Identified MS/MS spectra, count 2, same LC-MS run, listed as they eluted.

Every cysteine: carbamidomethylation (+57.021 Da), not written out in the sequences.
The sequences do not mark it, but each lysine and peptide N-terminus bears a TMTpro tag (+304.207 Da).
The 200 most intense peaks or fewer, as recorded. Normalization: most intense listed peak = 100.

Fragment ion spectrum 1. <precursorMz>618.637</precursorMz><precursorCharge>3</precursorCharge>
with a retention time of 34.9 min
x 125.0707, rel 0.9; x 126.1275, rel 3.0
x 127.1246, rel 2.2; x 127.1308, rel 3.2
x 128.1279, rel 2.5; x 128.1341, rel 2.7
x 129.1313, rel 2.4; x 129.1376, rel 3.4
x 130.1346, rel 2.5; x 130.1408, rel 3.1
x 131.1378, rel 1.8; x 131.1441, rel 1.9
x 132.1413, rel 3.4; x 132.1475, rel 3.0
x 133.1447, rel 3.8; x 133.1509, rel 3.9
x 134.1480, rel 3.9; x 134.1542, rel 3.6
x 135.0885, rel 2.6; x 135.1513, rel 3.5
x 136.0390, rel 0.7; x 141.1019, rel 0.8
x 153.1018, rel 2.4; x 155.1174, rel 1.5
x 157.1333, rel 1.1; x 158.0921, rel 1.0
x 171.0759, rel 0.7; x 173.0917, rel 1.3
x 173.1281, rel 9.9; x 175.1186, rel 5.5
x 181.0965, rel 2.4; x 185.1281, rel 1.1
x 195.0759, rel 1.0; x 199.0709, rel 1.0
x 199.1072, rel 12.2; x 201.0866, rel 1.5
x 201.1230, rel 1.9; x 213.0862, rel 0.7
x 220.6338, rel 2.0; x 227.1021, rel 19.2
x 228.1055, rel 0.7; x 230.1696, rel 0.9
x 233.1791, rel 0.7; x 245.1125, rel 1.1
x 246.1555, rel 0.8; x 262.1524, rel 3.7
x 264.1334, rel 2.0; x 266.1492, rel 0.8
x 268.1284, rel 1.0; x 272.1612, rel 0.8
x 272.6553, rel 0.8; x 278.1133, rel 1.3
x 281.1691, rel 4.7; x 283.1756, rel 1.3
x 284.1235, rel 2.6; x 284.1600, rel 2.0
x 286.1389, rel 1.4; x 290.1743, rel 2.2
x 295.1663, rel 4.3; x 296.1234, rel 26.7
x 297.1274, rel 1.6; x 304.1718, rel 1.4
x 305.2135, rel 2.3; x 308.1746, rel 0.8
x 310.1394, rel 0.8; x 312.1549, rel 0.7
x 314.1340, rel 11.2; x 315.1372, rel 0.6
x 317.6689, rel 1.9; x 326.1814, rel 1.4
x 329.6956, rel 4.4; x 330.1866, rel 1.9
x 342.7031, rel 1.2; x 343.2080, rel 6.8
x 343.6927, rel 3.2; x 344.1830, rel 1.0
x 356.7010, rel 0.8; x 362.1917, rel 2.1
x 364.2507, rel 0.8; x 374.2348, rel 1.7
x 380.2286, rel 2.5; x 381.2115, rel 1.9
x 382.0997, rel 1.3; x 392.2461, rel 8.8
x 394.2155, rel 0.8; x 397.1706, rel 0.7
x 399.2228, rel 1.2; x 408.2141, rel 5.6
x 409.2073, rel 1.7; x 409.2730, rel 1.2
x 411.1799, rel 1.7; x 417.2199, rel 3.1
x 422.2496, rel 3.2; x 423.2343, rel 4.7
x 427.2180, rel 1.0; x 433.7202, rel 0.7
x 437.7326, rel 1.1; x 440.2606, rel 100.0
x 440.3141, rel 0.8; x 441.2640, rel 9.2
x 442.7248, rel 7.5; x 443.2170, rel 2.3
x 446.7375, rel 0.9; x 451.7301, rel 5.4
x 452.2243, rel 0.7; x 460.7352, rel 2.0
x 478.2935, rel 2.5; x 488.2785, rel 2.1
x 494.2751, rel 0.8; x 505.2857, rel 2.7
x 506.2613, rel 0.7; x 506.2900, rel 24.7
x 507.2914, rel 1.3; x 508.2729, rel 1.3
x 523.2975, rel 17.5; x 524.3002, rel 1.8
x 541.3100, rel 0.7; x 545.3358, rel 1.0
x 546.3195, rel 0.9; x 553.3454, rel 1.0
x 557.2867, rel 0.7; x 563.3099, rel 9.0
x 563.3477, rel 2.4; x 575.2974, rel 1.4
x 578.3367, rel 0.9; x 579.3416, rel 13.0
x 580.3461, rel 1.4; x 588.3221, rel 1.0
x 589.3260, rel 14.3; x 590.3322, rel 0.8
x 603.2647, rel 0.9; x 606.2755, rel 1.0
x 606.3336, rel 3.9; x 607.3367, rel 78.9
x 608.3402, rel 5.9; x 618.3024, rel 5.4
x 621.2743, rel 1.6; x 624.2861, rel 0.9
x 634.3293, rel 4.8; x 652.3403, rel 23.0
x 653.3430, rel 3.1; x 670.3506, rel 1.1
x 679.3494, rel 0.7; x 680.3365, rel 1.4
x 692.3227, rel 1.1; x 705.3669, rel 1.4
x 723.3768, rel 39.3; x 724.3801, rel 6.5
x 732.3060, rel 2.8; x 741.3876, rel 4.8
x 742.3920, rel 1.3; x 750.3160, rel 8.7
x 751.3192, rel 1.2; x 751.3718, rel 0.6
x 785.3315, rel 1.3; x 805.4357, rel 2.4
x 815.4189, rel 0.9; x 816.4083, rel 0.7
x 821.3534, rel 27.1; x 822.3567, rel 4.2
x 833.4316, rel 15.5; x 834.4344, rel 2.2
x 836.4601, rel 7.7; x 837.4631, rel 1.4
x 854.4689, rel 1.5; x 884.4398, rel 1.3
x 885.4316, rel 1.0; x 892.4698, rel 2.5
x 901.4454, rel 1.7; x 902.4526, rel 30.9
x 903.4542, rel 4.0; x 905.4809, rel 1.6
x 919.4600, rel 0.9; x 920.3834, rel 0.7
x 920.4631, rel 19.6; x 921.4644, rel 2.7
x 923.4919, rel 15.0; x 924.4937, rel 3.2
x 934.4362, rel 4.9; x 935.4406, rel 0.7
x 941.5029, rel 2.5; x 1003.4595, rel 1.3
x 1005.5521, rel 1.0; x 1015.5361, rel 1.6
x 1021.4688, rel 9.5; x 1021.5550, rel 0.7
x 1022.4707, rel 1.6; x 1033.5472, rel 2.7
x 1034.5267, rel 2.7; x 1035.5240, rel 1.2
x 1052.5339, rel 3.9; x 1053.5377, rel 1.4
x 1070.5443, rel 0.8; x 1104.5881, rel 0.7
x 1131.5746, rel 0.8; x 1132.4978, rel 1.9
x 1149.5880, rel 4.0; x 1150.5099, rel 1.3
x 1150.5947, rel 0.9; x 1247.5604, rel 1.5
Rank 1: SNTPESIAET(ph)PPAR (confidence 99%)
Taxon: Homo sapiens
What each peak is:
126.1275	tag reporter
127.1246	tag reporter
127.1308	tag reporter
128.1279	tag reporter
128.1341	tag reporter
129.1313	tag reporter
129.1376	tag reporter
130.1346	tag reporter
130.1408	tag reporter
131.1378	tag reporter
131.1441	tag reporter
132.1413	tag reporter
132.1475	tag reporter
133.1447	tag reporter
133.1509	tag reporter
134.1480	tag reporter
134.1542	tag reporter
135.1513	tag reporter
157.1333	int. IA-CO
158.0921	y1-NH3
173.0917	int. AE-CO
173.1281	int. SI-CO
175.1186	y1
181.0965	int. TP-H2O
185.1281	int. IA
199.1072	int. TP
201.0866	int. AE
201.1230	int. SI
220.6338	y4²⁺
227.1021	int. PE
228.1055	int. PE 13C
246.1555	y2
262.1524	y5-H3PO4²⁺
266.1492	int. PPA
272.1612	int. SIA
296.1234	int. PES-H2O
297.1274	int. PES-H2O 13C
305.2135	whole tag
314.1340	int. PES
315.1372	int. PES 13C
326.1814	y3-NH3
343.2080	y3
362.1917	y7-H3PO4²⁺
364.2507	a1
382.0997	int. AET(ph)
392.2461	b1
411.1799	y7²⁺
422.2496	y4-H2O
423.2343	y4-NH3
427.2180	int. PESI
440.2606	y4
441.2640	y4 13C
478.2935	a2
488.2785	b2-H2O
506.2900	b2
507.2914	b2 13C
523.2975	y5-H3PO4
524.3002	y5-H3PO4 13C
575.2974	y11-H3PO4²⁺
579.3416	a3
580.3461	a3 13C
589.3260	b3-H2O
590.3322	b3-H2O 13C
603.2647	y5-H2O
607.3367	b3
608.3402	b3 13C
621.2743	y5
624.2861	y11²⁺
652.3403	y6-H3PO4
653.3430	y6-H3PO4 13C
723.3768	y7-H3PO4
724.3801	y7-H3PO4 13C
732.3060	y6-H2O
750.3160	y6
751.3192	y6 13C
805.4357	a5
815.4189	b5-H2O
816.4083	b5-NH3
821.3534	y7
822.3567	y7 13C
833.4316	b5
834.4344	b5 13C
836.4601	y8-H3PO4
837.4631	y8-H3PO4 13C
892.4698	a6
902.4526	b6-H2O
903.4542	b6-H2O 13C
920.4631	b6
921.4644	b6 13C
923.4919	y9-H3PO4
924.4937	y9-H3PO4 13C
934.4362	y8
935.4406	y8 13C
1003.4595	y9-H2O
1005.5521	a7
1015.5361	b7-H2O
1021.4688	y9
1022.4707	y9 13C
1033.5472	b7
1052.5339	y10-H3PO4
1053.5377	y10-H3PO4 13C
1104.5881	b8
1132.4978	y10-H2O
1149.5880	y11-H3PO4
1150.5099	y10
1150.5947	y11-H3PO4 13C
1247.5604	y11

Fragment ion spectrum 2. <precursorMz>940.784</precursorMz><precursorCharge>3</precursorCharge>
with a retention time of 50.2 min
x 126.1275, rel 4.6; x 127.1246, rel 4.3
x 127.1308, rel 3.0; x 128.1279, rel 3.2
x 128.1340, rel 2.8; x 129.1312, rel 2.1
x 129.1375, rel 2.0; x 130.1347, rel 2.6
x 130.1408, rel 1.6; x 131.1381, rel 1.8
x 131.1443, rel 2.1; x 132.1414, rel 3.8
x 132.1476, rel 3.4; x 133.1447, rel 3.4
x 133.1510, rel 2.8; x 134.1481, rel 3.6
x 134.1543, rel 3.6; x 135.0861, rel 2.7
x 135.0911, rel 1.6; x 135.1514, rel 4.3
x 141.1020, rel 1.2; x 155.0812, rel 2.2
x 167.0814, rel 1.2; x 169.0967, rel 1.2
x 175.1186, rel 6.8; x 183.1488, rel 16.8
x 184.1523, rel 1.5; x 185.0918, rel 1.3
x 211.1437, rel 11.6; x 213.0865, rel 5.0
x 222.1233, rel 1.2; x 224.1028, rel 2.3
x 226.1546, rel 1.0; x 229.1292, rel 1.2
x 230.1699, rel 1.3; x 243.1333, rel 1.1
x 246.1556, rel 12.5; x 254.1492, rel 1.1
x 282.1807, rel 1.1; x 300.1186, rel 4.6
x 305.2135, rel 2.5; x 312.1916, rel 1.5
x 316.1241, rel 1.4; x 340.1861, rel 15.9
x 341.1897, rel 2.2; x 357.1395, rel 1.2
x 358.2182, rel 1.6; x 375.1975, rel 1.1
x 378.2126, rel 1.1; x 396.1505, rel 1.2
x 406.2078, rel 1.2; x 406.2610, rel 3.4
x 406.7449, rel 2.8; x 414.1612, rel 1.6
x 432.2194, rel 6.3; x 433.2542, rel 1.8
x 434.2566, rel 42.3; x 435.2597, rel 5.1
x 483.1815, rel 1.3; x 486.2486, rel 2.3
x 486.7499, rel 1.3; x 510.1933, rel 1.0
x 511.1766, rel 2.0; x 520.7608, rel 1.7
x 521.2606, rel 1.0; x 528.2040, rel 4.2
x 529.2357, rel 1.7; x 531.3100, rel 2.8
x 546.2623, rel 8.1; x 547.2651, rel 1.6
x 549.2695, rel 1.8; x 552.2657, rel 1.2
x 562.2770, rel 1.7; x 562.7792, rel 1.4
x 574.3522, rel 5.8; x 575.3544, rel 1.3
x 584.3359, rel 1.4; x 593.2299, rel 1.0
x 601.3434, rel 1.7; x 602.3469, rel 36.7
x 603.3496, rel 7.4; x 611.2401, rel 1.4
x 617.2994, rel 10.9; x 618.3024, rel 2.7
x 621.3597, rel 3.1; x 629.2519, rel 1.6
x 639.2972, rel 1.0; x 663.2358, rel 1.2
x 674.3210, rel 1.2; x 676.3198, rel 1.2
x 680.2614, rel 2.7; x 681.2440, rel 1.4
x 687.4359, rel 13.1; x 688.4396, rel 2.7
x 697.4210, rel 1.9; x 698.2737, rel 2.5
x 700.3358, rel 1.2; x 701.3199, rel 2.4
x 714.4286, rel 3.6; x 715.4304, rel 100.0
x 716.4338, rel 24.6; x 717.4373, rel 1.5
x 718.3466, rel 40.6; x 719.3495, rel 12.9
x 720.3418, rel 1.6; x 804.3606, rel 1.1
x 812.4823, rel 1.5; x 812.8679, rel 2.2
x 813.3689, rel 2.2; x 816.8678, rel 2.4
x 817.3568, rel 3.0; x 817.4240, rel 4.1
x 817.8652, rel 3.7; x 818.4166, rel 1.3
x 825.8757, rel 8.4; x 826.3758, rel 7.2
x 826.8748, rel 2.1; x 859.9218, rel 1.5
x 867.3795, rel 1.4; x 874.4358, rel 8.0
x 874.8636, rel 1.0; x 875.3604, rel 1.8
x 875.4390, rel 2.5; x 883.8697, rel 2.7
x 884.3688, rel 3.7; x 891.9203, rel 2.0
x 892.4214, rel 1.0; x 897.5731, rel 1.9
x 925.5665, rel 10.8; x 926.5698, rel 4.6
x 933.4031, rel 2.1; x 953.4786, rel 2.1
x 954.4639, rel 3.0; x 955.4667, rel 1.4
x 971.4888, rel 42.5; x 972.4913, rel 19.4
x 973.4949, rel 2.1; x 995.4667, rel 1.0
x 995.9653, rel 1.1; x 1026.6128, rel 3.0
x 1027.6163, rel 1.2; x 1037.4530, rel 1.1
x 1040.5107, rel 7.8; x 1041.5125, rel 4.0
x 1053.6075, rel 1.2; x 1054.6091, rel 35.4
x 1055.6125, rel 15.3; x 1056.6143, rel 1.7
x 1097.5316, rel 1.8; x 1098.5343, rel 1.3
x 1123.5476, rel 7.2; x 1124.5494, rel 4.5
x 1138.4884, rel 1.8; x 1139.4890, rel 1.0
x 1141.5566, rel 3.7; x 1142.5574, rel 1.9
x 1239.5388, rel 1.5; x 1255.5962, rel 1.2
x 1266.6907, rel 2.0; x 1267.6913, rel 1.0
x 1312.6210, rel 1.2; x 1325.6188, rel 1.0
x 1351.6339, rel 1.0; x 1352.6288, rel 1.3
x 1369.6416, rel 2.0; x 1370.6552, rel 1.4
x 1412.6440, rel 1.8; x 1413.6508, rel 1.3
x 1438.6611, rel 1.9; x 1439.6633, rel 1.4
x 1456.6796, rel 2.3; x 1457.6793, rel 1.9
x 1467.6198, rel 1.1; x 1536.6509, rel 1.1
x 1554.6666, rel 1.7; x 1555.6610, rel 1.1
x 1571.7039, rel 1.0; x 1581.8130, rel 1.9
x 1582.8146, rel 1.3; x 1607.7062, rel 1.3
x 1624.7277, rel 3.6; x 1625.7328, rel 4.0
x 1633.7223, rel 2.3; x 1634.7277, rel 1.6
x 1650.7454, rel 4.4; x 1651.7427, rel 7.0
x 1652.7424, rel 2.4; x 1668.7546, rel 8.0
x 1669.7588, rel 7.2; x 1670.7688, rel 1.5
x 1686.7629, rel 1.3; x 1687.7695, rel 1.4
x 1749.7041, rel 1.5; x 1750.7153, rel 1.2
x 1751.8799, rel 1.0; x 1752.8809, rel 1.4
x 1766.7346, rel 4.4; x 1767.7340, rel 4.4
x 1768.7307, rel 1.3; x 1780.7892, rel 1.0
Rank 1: EPALPLEPDSGGNTS(ph)PGVTANGEAR (confidence 99%)
Taxon: Homo sapiens
What each peak is:
126.1275	tag reporter
127.1246	tag reporter
127.1308	tag reporter
128.1279	tag reporter
128.1340	tag reporter
129.1312	tag reporter
129.1375	tag reporter
130.1347	tag reporter
130.1408	tag reporter
131.1381	tag reporter
131.1443	tag reporter
132.1414	tag reporter
132.1476	tag reporter
133.1447	tag reporter
133.1510	tag reporter
134.1481	tag reporter
134.1543	tag reporter
135.1514	tag reporter
141.1020	int. PA-CO
155.0812	int. PG
169.0967	int. PA
175.1186	y1
183.1488	int. LP-CO
184.1523	int. LP-CO 13C
185.0918	int. PD-CO
211.1437	int. LP
213.0865	int. PD
229.1292	y2-NH3
243.1333	int. LE
246.1556	y2
254.1492	int. PGV
282.1807	int. PAL
300.1186	int. PDS
305.2135	whole tag
316.1241	int. SGGN
340.1861	int. PLE
341.1897	int. PLE 13C
357.1395	int. PDSG
375.1975	y3
406.2610	a1
414.1612	int. PDSGG
432.2194	y4
434.2566	b1
435.2597	b1 13C
486.2486	y10²⁺
486.7499	y10²⁺ 13C
520.7608	y11-H3PO4²⁺
521.2606	y11-H3PO4²⁺ 13C
528.2040	int. PDSGGN
529.2357	y5-NH3
531.3100	b2
546.2623	y5
547.2651	y5 13C
552.2657	int. PLEPD
574.3522	a3
575.3544	a3 13C
584.3359	b3-H2O
602.3469	b3
603.3496	b3 13C
617.2994	y6
618.3024	y6 13C
621.3597	int. PALPLE
639.2972	int. PLEPDS
687.4359	a4
688.4396	a4 13C
697.4210	b4-H2O
700.3358	y7-H2O
701.3199	y7-NH3
715.4304	b4
716.4338	b4 13C
717.4373	b4 13C2
718.3466	y7
719.3495	y7 13C
812.4823	b5
874.4358	y9
874.8636	y18-H2O²⁺
875.3604	y18-NH3²⁺
875.4390	y9 13C
883.8697	y18²⁺
884.3688	y18²⁺ 13C
897.5731	a6
925.5665	b6
926.5698	b6 13C
953.4786	y10-H2O
954.4639	y10-NH3
955.4667	y10-NH3 13C
971.4888	y10
972.4913	y10 13C
973.4949	y10 13C2
1026.6128	a7
1027.6163	a7 13C
1040.5107	y11-H3PO4
1041.5125	y11-H3PO4 13C
1054.6091	b7
1055.6125	b7 13C
1056.6143	b7 13C2
1138.4884	y11
1139.4890	y11 13C
1141.5566	y12-H3PO4
1142.5574	y12-H3PO4 13C
1239.5388	y12
1255.5962	y13-H3PO4
1266.6907	b9
1267.6913	b9 13C
1312.6210	y14-H3PO4
1369.6416	y15-H3PO4
1370.6552	y15-H3PO4 13C
1456.6796	y16-H3PO4
1457.6793	y16-H3PO4 13C
1467.6198	y15
1536.6509	y16-H2O
1554.6666	y16
1555.6610	y16 13C
1571.7039	y17-H3PO4
1581.8130	b13
1582.8146	b13 13C
1668.7546	y18-H3PO4
1669.7588	y18-H3PO4 13C
1670.7688	y18-H3PO4 13C2
1749.7041	y18-NH3
1750.7153	y18-NH3 13C
1751.8799	b15-H3PO4
1752.8809	b15-H3PO4 13C
1766.7346	y18
1767.7340	y18 13C
1768.7307	y18 13C2

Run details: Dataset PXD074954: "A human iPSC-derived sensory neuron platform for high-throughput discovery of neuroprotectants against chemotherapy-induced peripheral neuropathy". The specimen is from Homo sapiens. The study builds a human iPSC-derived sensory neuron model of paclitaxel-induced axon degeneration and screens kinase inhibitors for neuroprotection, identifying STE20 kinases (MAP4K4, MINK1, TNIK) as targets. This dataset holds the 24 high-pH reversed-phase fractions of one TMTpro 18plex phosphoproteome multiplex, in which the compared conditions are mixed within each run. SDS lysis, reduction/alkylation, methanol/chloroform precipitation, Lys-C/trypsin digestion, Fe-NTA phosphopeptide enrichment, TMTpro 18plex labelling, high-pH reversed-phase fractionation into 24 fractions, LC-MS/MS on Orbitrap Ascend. Conditions of this sample: run type: fraction series; extract: Fe-NTA phosphopeptide enrichment; fraction: 7. Proteolysis was carried out with trypsin. The fragmentation method was HCD, and the measurements were made on Orbitrap Ascend.